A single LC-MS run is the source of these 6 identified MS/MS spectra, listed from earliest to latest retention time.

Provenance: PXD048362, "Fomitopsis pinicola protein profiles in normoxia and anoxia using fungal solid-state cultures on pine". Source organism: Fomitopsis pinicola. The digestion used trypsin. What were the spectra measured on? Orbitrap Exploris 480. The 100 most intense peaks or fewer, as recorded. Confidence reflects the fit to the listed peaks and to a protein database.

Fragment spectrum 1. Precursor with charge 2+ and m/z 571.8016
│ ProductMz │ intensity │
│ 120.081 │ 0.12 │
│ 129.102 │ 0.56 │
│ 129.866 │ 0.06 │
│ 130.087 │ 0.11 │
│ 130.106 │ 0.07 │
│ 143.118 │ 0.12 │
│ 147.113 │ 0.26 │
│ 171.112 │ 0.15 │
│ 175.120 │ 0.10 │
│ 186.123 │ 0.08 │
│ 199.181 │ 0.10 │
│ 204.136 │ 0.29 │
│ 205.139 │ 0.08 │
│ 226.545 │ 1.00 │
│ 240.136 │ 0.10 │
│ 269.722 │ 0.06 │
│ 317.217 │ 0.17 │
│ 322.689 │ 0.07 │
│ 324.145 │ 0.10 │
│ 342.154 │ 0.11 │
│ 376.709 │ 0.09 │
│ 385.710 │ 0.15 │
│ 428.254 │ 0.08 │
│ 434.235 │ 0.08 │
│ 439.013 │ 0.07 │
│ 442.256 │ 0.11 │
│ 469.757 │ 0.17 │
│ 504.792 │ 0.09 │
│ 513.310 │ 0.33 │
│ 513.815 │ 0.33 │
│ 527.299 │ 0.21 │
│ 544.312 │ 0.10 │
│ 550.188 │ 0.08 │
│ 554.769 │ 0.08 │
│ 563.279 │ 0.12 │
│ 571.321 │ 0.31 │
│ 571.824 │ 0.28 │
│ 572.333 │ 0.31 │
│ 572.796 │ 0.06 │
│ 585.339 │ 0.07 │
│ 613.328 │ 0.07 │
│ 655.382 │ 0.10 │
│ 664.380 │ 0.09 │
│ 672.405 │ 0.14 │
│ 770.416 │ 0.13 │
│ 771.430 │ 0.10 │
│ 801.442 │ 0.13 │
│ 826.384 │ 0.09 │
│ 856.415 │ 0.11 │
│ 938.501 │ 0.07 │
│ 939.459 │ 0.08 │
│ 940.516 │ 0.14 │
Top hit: GFHEGGIQIGK
Estimated confidence: 99%
Mods: none | Order not shown by the fragments: G1-F2, G5-Q8
Peak assignments:
- 120.081: imm F
- 129.102: y1-H2O
- 130.087: y1-NH3
- 130.106: y1-H2O isotope
- 147.113: y1
- 186.123: y2-H2O
- 204.136: y2
- 205.139: y2 isotope
- 317.217: y3
- 324.145: b3-H2O
- 342.154: b3
- 428.254: y4-NH3
- 469.757: y9++
- 563.279: prec-NH3++
- 655.382: y7-NH3
- 672.405: y7
- 801.442: y8
- 826.384: b8
- 938.501: y9
- 939.459: b9

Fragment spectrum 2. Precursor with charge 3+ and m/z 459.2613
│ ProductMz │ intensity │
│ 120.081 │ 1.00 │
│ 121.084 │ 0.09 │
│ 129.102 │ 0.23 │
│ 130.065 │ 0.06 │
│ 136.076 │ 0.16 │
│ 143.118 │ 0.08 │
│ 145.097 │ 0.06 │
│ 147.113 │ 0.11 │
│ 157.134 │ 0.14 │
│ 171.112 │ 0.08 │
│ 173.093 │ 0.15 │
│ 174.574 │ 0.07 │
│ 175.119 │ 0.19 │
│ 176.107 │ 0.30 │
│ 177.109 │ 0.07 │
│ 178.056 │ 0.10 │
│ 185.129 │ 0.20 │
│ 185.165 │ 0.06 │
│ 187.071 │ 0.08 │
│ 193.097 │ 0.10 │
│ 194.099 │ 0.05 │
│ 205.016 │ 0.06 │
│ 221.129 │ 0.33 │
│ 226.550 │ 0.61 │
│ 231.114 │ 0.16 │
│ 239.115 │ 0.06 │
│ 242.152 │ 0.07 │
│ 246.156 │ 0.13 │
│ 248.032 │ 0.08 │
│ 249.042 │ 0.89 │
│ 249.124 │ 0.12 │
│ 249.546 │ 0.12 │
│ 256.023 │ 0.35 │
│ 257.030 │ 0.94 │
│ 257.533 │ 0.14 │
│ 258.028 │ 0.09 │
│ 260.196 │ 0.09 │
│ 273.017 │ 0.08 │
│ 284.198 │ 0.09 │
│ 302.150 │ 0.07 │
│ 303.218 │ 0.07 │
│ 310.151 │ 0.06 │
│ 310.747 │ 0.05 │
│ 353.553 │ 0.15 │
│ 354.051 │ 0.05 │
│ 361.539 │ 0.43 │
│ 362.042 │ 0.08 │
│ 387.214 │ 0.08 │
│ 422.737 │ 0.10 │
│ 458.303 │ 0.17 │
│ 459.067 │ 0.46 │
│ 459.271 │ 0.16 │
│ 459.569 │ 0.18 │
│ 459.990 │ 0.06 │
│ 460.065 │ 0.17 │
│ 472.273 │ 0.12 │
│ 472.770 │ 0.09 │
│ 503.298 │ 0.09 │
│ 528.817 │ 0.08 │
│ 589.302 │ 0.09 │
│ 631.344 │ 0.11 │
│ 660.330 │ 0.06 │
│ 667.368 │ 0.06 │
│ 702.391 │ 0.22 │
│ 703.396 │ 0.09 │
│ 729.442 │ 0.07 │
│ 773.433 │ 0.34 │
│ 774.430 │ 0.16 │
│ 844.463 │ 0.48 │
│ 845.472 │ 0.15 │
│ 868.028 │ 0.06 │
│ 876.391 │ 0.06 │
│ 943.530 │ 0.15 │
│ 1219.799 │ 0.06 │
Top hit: FTALVAAAQAERK
Estimated confidence: 99%
Mods: none | Order not shown by the fragments: F1-T2, A10-E11
Peak assignments:
- 120.081: imm F
- 121.084: imm F isotope
- 129.102: y1-H2O
- 147.113: y1
- 221.129: a2
- 231.114: b2-H2O
- 242.152: int. VAA
- 249.124: b2
- 284.198: int. ALV
- 302.150: b3-H2O
- 303.218: y2
- 387.214: y7++
- 422.737: y8++
- 472.273: y9++
- 503.298: y4
- 528.817: y10++
- 631.344: y5
- 702.391: y6
- 703.396: y6 isotope
- 773.433: y7
- 774.430: y7 isotope
- 844.463: y8
- 845.472: y8 isotope
- 943.530: y9

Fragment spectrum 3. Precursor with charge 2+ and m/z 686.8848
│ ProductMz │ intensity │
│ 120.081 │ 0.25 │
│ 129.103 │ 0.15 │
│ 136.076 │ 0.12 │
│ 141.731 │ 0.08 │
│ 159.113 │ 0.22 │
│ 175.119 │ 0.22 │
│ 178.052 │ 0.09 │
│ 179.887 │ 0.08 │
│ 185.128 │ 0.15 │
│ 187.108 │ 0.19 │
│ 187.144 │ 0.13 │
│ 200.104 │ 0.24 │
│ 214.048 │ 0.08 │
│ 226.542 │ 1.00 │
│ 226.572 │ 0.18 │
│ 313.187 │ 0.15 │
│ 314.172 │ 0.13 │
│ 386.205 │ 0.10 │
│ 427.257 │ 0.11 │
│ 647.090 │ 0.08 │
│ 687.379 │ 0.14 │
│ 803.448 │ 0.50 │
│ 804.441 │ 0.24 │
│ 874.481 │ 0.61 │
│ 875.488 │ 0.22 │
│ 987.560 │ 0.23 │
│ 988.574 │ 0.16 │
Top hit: SVAQIAPSVMTLR
Estimated confidence: 90%
Mods: none | Order not shown by the fragments: S1-V2, A3-Q4, P7-L12
Peak assignments:
- 159.113: a2
- 175.119: y1
- 187.108: b2
- 313.187: int. AQI
- 386.205: b4
- 803.448: y7
- 874.481: y8
- 875.488: y8 isotope
- 987.560: y9

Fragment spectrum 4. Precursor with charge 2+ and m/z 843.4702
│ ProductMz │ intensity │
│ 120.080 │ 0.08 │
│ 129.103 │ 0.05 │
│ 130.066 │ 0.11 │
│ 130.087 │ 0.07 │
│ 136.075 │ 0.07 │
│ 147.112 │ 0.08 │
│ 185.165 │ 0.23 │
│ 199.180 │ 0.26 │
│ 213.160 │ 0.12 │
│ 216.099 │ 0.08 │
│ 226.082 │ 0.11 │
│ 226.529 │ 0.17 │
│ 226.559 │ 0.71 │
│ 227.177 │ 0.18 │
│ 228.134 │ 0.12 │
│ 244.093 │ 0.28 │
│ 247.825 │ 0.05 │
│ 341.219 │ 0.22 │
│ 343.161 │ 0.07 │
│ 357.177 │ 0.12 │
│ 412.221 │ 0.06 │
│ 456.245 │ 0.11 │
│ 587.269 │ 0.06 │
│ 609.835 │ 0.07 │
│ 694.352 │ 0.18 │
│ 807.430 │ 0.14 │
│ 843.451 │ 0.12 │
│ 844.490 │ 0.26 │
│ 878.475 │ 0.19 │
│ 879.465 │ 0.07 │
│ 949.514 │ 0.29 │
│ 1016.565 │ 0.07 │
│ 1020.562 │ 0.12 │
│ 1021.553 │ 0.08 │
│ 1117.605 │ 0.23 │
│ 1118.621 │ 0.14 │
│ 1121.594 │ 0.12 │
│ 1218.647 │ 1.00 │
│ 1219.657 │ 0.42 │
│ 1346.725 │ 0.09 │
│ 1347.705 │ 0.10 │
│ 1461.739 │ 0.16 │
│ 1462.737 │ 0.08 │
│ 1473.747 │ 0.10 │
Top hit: IVQDITEDQGLTLLK
Estimated confidence: 90%
Mods: none | Order not shown by the fragments: I1-V2, E7-L14
Peak assignments:
- 129.103: y1-H2O
- 130.087: y1-NH3
- 147.112: y1
- 185.165: a2
- 213.160: b2
- 341.219: b3
- 456.245: b4
- 1016.565: y9
- 1117.605: y10
Further peaks fit a co-eluting peptide: IINEPTAAAIAYGLDR/2 at m/z 844.45, with b2 227.177, y6 694.352, y7 807.430, y8 878.475, y9 949.514, y11 1121.594, y12 1218.647, y14 1461.739

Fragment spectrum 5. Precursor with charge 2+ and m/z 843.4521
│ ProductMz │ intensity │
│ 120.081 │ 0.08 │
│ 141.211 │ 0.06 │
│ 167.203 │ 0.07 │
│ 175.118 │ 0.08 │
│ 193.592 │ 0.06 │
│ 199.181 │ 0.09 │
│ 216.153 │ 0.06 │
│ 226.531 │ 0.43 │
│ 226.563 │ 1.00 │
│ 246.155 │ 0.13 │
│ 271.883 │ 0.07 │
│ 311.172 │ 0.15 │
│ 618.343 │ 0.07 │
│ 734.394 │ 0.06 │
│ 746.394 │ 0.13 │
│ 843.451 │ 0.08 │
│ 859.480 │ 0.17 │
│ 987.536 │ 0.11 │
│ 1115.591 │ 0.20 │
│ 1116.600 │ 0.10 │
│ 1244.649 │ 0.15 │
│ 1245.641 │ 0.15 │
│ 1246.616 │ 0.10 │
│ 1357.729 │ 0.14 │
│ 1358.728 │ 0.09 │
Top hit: VTQLEQQLQQMIAR
Estimated confidence: 99%
Mods: none | Order not shown by the fragments: V1-Q3, Q10-I12
Peak assignments:
- 175.118: y1
- 246.155: y2
- 311.172: b3-H2O
- 618.343: y5
- 734.394: y12-H2O++
- 746.394: y6
- 843.451: prec++
- 859.480: y7
- 987.536: y8
- 1115.591: y9
- 1116.600: y9 isotope
- 1244.649: y10
- 1357.729: y11
- 1358.728: y11 isotope

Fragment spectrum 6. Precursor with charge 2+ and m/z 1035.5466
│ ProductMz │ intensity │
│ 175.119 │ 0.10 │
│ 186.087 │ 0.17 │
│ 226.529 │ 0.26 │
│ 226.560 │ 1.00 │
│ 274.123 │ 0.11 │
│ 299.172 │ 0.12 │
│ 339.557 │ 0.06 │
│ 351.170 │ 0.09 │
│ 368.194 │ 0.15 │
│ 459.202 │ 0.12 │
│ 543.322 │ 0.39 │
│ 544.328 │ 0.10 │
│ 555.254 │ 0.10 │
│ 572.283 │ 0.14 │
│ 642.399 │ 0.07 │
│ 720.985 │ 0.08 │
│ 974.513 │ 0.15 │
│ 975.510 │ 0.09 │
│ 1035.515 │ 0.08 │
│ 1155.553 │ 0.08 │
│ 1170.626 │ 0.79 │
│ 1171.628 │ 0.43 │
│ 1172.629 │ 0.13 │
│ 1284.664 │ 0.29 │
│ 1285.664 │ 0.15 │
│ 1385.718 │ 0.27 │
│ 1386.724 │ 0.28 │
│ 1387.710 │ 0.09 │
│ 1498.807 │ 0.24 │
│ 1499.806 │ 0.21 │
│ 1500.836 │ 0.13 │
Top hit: ANIC(cam)IITNPVNSMVPIASR
Estimated confidence: 99%
Mods: carbamidomethylation on C4 | Order not shown by the fragments: A1-N2, P9-V10, N11-M13, P15-S18
Peak assignments:
- 175.119: y1
- 186.087: b2
- 274.123: int. IC(cam)
- 299.172: b3
- 459.202: b4
- 543.322: y5
- 544.328: y5 isotope
- 555.254: b5-NH3
- 572.283: b5
- 642.399: y6
- 974.513: y9
- 975.510: y9 isotope
- 1170.626: y11
- 1171.628: y11 isotope
- 1172.629: y11 2nd isotope
- 1284.664: y12
- 1285.664: y12 isotope
- 1385.718: y13
- 1386.724: y13 isotope
- 1498.807: y14
- 1499.806: y14 isotope